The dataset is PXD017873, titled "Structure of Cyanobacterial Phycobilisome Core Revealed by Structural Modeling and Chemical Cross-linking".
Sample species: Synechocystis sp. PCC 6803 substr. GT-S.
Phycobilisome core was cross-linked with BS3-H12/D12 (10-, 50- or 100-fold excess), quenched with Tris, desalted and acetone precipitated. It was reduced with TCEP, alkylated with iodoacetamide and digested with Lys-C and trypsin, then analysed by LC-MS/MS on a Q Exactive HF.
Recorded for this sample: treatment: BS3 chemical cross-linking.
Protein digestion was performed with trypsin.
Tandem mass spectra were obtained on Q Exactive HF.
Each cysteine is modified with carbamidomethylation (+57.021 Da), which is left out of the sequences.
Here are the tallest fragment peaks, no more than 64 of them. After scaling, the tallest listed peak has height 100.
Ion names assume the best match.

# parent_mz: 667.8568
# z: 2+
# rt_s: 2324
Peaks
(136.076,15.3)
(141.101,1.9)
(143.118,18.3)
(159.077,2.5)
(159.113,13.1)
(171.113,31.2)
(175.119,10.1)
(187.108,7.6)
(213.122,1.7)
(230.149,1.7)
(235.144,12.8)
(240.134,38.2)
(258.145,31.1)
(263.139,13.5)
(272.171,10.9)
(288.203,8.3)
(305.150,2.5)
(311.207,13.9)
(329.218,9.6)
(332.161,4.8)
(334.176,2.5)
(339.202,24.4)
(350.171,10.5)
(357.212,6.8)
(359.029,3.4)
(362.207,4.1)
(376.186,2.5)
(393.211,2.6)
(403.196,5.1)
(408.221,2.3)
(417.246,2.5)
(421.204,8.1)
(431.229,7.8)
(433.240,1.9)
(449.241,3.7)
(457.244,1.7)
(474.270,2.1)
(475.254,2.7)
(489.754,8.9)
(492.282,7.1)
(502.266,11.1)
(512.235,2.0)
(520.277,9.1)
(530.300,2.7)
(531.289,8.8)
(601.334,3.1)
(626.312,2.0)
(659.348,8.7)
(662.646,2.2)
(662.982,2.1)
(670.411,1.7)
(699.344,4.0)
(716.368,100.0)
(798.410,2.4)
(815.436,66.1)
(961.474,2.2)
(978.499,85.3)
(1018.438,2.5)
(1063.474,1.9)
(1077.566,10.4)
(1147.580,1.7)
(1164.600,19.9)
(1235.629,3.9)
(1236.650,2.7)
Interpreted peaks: y1 +R 175.12; y2 +I 288.20; y3 +E 417.25; y4 +N 531.29; y5 +Q 659.35; y6 +G 716.37; y7 +V 815.44; y7++ 408.22; y8 +Y 978.50; y8++ 489.75; y9 +V 1077.57; y10 +S 1164.60; y11 +A 1235.63; b2 +VA 171.11; b3 +S 258.15; b4 +V 357.21; b5 +Y 520.28; y6-NH3 699.34; y6-NH3++ 350.17; y7-NH3 798.41; y8-NH3 961.47; y10-NH3 1147.58; b3-H2O 240.13; b4-H2O 339.20; b5-H2O 502.27; b6-H2O 601.33; a2 143.12; a3 230.15; a4 329.22; a5 492.28; internal-AS 159.08; internal-SV-CO 159.11; internal-SV 187.11; internal-VY-CO 235.14; internal-VY 263.14; internal-VYV 362.21; internal-ASVY 421.20; internal-SVYV 449.24; imm. Y 136.08
Proposed sequence: VASVYVGQNEIR
Estimated confidence: very strong, 99%
Mods: none
Formula: C58H95N17O19
Error: +0.0 ppm
Explained intensity: 88%
Backbone bonds with an ion: 11 of 11
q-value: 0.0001
Protein: ATP-dependent zinc metalloprotease FtsH 4 (ftsH4, P73437)
Taxon: Synechocystis sp.
Measured neutral mass: 1333.699 Da